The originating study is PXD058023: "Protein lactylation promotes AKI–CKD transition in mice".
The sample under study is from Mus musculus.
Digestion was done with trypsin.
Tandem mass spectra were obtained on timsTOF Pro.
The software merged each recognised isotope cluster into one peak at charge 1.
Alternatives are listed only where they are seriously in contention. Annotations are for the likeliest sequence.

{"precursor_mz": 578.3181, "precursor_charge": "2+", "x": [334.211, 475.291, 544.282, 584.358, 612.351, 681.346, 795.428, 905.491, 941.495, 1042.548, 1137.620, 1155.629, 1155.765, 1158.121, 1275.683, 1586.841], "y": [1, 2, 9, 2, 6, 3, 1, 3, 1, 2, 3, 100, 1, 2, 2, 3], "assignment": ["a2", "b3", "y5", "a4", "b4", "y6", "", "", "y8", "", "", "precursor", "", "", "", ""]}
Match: K(hib)FLHPGSQR
How sure: about even, 40%